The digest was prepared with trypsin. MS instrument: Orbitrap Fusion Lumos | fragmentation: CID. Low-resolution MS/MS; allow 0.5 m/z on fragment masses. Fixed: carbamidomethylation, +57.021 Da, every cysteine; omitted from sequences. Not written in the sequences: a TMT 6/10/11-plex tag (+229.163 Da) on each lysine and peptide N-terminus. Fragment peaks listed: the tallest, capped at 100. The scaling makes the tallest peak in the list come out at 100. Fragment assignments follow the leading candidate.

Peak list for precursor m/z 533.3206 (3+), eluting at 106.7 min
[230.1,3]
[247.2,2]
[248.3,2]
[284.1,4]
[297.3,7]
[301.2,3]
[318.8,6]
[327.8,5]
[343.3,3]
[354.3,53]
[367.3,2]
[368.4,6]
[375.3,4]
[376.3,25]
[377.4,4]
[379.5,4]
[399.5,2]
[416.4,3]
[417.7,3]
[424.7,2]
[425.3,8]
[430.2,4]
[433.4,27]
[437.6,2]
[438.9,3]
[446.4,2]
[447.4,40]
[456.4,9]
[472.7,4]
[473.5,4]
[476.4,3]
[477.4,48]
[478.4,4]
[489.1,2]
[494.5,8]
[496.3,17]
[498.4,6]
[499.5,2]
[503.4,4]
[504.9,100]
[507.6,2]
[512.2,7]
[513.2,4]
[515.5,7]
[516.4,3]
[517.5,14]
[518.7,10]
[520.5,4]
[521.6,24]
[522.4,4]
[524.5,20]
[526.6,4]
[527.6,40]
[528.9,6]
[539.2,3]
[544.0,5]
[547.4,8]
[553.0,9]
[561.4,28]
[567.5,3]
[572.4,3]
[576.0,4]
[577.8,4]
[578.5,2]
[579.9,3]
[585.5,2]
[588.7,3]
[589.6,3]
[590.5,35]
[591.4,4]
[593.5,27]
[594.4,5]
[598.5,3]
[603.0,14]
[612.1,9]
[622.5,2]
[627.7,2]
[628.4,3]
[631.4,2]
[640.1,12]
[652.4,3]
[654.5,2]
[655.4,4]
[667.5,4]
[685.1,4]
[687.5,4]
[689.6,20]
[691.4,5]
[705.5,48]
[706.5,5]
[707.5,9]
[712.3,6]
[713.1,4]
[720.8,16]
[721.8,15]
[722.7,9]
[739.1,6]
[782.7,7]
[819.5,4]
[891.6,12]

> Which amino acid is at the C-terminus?
Residue: lysine (K).

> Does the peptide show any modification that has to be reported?
No modifications to list.

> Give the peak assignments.
376.3 (y1), 477.4 (y2), 590.5 (y3), 705.5 (y4), 891.6 (y5), 343.3 (b1), 456.4 (b2), 593.5 (b3), 707.5 (b4), 354.3 (b4++), 447.4 (b5++), 504.9 (b6++), 561.4 (b7++), 612.1 (b8++), 494.5 (y6-H2O++), 603.0 (b8-H2O++), 527.6 (parent-H2O+++), 377.4 (y1 isotope), 478.4 (y2 isotope), 591.4 (y3 isotope), 594.4 (b3 isotope), 706.5 (y4 isotope)

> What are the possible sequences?
IIHNWDLTK
Probability: 0.99
Not ruled out: none close

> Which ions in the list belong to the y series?
y1, y2, y3, y4 and y5.